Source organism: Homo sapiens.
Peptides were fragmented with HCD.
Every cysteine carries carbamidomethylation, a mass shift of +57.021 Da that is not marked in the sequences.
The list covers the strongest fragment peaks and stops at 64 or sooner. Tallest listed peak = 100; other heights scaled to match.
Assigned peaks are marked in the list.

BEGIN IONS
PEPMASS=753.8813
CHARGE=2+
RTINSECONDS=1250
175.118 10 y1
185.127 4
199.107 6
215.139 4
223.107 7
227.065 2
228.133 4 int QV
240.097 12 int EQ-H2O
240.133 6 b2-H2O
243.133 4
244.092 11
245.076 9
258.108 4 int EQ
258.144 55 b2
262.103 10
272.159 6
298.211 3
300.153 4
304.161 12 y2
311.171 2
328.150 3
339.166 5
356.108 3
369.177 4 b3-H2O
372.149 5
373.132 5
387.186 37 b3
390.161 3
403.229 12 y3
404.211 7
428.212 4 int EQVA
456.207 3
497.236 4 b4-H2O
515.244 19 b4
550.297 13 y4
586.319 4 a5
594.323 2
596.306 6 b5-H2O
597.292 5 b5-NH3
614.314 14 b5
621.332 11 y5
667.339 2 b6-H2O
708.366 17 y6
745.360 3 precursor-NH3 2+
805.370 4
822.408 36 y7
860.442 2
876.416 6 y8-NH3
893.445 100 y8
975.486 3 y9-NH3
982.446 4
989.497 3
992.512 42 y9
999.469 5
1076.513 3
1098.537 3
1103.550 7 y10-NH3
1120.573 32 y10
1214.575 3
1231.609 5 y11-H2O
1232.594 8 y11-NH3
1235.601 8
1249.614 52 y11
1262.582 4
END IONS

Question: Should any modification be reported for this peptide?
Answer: Yes, it bears acetylation on the N-terminus.

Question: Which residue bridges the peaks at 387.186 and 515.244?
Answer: Spacing 128.058 -> glutamine (Q), residue mass 128.059.

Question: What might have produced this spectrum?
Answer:
1. (+42.01)-SKEQVANSAFVER (98%)